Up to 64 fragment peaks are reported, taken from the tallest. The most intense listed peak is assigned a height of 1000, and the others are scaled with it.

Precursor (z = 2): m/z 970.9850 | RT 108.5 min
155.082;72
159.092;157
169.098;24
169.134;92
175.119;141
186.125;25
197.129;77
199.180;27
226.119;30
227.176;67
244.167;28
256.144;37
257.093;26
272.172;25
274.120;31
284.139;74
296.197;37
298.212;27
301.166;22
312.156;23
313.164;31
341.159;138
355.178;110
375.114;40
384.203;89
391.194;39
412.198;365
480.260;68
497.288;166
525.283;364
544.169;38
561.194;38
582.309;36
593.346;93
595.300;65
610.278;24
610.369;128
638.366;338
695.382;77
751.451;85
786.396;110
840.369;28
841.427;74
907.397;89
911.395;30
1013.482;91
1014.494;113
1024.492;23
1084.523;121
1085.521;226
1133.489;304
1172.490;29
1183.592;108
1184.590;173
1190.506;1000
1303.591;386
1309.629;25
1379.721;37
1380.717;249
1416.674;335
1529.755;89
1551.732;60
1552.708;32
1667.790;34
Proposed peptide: GPWAILIGPEGGWSESER
Confidence in the match: probable
Error: +6.5 ppm
Share of listed intensity explained: 66%
Bond coverage: 10 of 17
Source protein: Ribosomal RNA small subunit methyltransferase E (Pden_0624, A1AZP2)
Protein positions: 182-199
Protein's organism: Paracoccus denitrificans
Identified fragments: 1190.506 y11; 1303.591 y12; 412.198 b4; 525.283 b5; 638.366 b6; 1416.674 y13; 1133.489 y10; 497.288 a5; 159.092 Imm-W; 175.119 y1; 341.159 b3; 610.369 a6; 355.178 internal-PWA; 907.397 y8; 1529.755 y14; 384.203 a4; 751.451 b7; 284.139 internal-PW; 155.082 b2; 227.176 internal-IL; 391.194 y3; 256.144 internal-PW-CO; 274.120 internal-WS; 313.164 a3; 1172.490 y11-H2O; 298.212 internal-AIL; 199.180 internal-IL-CO

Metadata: The specimen is from Paracoccus denitrificans PD1222. Conditions of this sample: strain: PD1222; material: cells; time: mid-exponential phase; extract: SDS lysate, tryptic peptides (SP3). The sample was digested using trypsin. Analysis was carried out on Q Exactive.